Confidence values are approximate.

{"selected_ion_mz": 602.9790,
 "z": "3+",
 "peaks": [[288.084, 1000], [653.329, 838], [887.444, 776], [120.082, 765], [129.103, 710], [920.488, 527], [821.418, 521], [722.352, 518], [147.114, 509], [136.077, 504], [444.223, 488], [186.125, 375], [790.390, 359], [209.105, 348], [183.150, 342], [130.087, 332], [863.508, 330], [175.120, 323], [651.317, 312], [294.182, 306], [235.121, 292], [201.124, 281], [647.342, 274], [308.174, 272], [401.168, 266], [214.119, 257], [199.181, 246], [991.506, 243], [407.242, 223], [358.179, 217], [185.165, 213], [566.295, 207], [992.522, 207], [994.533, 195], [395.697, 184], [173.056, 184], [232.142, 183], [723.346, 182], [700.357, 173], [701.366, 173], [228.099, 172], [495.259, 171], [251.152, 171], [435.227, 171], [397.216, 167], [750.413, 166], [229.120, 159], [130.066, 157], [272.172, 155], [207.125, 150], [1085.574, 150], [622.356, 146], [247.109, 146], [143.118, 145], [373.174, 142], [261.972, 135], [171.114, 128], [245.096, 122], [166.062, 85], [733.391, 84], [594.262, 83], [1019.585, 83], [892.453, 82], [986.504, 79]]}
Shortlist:
1. DGDLLHAVVPHSASNFK - 0.99
Modified residues: none; Molecular formula: C80H123N23O25; Calculated monoisotopic mass: 1805.9060 Da; Mass error: +5.0 ppm; Matched intensity: 67%; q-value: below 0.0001; Precursor neutral mass: 1805.915 Da; Order not shown by the fragments: D1-G2
Fragment matches: {"120.082": "F immonium", "129.103": "y1-H2O", "130.087": "y1-NH3", "143.118": "int. AV-CO", "147.114": "y1", "171.114": "int. AV", "173.056": "b2", "201.124": "int. DL-CO", "207.125": "int. PH-CO", "209.105": "int. HA", "229.120": "int. DL", "235.121": "int. PH", "251.152": "int. LH", "288.084": "b3", "294.182": "y2", "308.174": "int. HAV", "373.174": "a4", "395.697": "y7++", "401.168": "b4", "407.242": "int. HAVV", "444.223": "y8++", "495.259": "y4", "566.295": "y5", "594.262": "int. PHSASN", "647.342": "y12++", "651.317": "b6", "653.329": "y6", "700.357": "b14++", "722.352": "b7", "790.390": "y7", "821.418": "b8", "887.444": "y8", "920.488": "b9", "986.504": "y9", "1085.574": "y10"}

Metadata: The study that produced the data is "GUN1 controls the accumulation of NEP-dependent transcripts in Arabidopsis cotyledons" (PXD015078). The analysed material came from Arabidopsis thaliana. For digestion, trypsin was used. The mass spectrometer used for acquisition was Q Exactive.